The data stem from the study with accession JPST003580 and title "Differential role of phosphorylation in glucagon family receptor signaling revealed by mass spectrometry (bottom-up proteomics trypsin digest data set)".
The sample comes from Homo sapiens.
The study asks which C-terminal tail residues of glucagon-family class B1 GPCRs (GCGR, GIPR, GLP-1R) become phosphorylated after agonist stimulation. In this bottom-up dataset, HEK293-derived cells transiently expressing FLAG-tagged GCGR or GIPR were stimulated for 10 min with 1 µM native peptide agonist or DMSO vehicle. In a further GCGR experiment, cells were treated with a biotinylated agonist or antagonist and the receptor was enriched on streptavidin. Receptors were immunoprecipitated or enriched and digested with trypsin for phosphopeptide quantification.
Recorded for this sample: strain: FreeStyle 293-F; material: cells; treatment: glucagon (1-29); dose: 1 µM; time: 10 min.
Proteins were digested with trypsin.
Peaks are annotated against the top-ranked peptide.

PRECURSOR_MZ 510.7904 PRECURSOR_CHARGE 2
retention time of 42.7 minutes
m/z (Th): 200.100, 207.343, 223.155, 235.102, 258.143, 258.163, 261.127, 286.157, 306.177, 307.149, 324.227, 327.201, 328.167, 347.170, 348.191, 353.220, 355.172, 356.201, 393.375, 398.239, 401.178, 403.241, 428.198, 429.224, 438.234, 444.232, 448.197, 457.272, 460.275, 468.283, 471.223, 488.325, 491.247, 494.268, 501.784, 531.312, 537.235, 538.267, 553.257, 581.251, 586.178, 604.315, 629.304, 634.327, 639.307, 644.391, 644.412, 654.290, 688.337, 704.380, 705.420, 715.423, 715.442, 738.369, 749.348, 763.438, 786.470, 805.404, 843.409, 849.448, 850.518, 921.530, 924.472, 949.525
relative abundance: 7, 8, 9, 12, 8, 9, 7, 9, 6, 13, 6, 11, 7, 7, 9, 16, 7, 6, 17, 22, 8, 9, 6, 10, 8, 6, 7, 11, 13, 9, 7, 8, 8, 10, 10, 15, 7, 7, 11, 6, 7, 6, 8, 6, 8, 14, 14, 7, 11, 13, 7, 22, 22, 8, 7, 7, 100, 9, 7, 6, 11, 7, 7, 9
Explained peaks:
  460.275 y4
  531.312 y5
  644.391 y6
  715.442 y7
  786.470 y8
  949.525 y9
  258.143 y2-H2O
  501.784 precursor-H2O²⁺
  327.201 internal AALA
Leading candidate: AYAALAALEK
How sure: 99%
PTMs: none
Elemental formula: C47H77N11O14
Calculated monoisotopic mass: 1019.5651 Da
Protein's organism: Homo sapiens
Neutral mass: 1019.566 Da
Residues the ladder does not order: A7-K10